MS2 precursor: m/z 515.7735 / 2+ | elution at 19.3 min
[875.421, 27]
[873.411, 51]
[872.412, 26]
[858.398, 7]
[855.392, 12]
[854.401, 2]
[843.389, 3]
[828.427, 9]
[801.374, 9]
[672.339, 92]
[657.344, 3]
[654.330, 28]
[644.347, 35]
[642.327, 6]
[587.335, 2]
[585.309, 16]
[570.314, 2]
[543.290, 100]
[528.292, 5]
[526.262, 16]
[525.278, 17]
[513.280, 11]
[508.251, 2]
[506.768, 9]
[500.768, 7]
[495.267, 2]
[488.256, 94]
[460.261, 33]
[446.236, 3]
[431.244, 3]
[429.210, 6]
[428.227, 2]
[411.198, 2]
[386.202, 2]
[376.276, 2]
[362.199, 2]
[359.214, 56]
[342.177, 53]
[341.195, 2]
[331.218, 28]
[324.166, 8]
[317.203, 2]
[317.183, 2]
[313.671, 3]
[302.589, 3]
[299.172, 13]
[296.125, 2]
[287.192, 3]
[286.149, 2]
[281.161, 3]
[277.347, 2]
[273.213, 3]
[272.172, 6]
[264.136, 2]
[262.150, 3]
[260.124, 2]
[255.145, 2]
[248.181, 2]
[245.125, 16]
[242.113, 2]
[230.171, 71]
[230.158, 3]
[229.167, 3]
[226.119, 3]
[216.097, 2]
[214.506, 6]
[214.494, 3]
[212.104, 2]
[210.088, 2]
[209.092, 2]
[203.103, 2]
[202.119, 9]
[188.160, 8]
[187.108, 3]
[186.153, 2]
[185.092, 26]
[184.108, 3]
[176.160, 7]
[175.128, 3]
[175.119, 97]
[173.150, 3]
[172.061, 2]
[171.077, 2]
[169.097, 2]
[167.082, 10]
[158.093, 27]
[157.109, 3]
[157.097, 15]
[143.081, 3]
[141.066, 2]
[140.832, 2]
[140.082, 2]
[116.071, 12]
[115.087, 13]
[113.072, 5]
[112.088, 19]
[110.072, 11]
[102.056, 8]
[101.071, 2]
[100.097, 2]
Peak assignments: 102.06 = imm. E, 112.09 = imm. R-NH3, 157.10 = int. PS-CO, 157.11 = y_1-H2O, 158.09 = y_1-NH3, 167.08 = int. PS-H2O, 175.12 = y_1, 185.09 = int. PS, 230.17 = intact tag, 245.13 = y_2-NH3, 262.15 = y_2, 331.22 = a_1, 341.20 = y_3-H2O, 342.18 = y_3-NH3, 359.21 = b_1, 428.23 = y_4-H2O, 429.21 = y_4-NH3, 446.24 = y_4, 460.26 = a_2, 488.26 = b_2, 506.77 = precursor-H2O^2+, 525.28 = y_5-H2O, 526.26 = y_5-NH3, 543.29 = y_5, 585.31 = b_3, 644.35 = a_4, 654.33 = b_4-H2O, 672.34 = b_4
Putative IDs:
  [TMT6plex]-EEPSPSR | 98%
Elemental formula: C40[13C]4H72N11[15N]O16; Theoretical neutral mass: 1029.5294 Da; Backbone bonds with an ion: 6 of 6; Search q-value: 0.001; Neutral mass: 1029.532 Da; Order taken from the database: none

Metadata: The sample was sourced from Mus musculus. The sample: material: skeletal muscle. Proteolysis was carried out with trypsin. Data were collected on Q Exactive HF.